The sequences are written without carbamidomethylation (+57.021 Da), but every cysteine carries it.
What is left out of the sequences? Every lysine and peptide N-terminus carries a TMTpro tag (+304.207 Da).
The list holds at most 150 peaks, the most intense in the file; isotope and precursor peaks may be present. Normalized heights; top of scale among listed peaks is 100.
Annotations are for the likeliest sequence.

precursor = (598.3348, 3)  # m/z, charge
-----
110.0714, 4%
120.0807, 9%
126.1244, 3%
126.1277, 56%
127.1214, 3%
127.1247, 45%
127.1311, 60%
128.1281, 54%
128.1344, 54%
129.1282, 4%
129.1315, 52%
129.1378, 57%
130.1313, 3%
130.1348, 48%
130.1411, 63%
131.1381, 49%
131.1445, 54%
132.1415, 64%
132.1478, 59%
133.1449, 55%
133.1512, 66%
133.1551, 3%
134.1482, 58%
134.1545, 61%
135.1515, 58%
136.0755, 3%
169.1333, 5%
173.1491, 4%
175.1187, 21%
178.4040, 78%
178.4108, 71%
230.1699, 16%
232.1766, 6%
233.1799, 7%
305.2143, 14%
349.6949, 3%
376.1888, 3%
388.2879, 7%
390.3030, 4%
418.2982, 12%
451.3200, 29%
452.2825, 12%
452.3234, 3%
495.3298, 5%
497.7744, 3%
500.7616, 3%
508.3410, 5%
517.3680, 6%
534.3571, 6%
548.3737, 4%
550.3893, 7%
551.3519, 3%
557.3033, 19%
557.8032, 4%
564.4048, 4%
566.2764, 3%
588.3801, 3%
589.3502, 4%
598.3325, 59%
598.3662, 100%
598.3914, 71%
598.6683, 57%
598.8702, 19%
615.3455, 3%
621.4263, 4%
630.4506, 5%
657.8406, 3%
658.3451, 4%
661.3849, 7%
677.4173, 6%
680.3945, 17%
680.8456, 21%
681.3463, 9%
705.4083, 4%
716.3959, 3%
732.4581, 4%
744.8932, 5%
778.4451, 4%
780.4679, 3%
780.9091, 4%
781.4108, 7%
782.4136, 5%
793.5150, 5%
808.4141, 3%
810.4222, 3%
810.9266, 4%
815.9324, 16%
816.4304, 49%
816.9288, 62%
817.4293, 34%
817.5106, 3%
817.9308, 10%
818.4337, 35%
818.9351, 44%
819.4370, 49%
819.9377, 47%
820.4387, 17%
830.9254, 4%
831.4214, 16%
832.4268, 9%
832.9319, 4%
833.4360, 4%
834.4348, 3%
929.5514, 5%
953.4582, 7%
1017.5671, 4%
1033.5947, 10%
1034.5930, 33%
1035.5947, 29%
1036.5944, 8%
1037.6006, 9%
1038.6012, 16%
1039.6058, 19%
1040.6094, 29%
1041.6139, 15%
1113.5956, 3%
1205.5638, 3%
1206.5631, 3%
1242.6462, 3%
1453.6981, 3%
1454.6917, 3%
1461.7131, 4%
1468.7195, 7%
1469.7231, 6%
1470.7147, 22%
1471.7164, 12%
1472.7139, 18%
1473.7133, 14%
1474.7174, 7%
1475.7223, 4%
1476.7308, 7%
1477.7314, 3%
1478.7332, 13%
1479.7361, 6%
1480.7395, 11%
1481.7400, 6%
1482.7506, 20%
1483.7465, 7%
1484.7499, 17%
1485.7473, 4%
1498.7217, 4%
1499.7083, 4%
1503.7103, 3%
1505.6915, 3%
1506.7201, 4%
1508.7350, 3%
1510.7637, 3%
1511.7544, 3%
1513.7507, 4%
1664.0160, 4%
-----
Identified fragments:
m/z 133.15: reporter
m/z 132.14: reporter
m/z 130.14: reporter
m/z 134.15: reporter
m/z 127.13: reporter
m/z 598.33: precursor 3+
m/z 132.15: reporter
m/z 134.15: reporter
m/z 135.15: reporter
m/z 129.14: reporter
m/z 598.67: precursor 3+ iso1
m/z 126.13: reporter
m/z 133.14: reporter
m/z 131.14: reporter
m/z 128.13: reporter
m/z 128.13: reporter
m/z 129.13: reporter
m/z 131.14: reporter
m/z 130.13: reporter
m/z 127.12: reporter
m/z 451.32: y1
m/z 557.30: y6 2+
m/z 680.39: b3
m/z 305.21: intact tag
m/z 452.28: b1
m/z 120.08: F immonium
m/z 557.80: y6 2+ iso1
m/z 110.07: H immonium
m/z 129.13: reporter
m/z 133.16: reporter
m/z 1242.65: y7
m/z 127.12: reporter
m/z 500.76: y5 2+
m/z 551.35: b2
m/z 452.32: y1 iso1
m/z 130.13: reporter
m/z 126.12: reporter
m/z 349.69: y3-H2O 2+
m/z 1113.60: y6
Interpretation: FVEIHFNEK with a sodium ion in place of a proton (+21.982 Da) (unlocalised) - uncertain
Measured neutral mass: 1791.983 Da

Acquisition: The sample was taken from Homo sapiens. Proteins were cut into peptides with trypsin. The fragmentation method was HCD, and the measurements were made on Orbitrap Fusion Lumos.